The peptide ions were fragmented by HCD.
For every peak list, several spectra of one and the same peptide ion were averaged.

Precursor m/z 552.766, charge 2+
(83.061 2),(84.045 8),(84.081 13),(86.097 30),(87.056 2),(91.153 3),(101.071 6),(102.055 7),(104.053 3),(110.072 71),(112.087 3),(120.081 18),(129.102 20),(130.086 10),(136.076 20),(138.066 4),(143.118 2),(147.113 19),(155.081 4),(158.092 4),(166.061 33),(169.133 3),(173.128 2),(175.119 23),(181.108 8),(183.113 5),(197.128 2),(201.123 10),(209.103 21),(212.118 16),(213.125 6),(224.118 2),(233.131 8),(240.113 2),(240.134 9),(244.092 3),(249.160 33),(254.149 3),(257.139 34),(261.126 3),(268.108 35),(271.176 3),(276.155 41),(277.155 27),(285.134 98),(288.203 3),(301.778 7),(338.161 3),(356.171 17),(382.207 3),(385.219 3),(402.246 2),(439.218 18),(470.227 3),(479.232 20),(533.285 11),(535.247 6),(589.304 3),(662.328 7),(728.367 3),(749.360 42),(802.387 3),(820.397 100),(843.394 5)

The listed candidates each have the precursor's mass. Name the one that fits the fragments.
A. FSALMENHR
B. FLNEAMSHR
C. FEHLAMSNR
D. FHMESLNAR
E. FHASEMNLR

Best fit: E
Matched b and y ions stand at 2 for A, 2 for B, 2 for C, 4 for D and 10 for E.

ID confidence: firm
Matched peaks: 84.045: E-H2O immonium, 86.097: L/I immonium, 87.056: N immonium, 102.055: E immonium, 104.053: M immonium, 110.072: H immonium, 112.087: R-NH3 immonium, 120.081: F immonium, 158.092: y(1)-NH3, 175.119: y(1), 181.108: int. HA-CO, 209.103: int. HA, 257.139: a(2), 271.176: y(2)-NH3, 285.134: b(2), 288.203: y(2), 338.161: b(3)-H2O, 356.171: b(3), 385.219: y(3)-NH3, 402.246: y(3), 470.227: y(8)-H2O(2+), 479.232: y(8)(2+), 533.285: y(4), 662.328: y(5), 749.360: y(6), 802.387: y(7)-H2O, 820.397: y(7)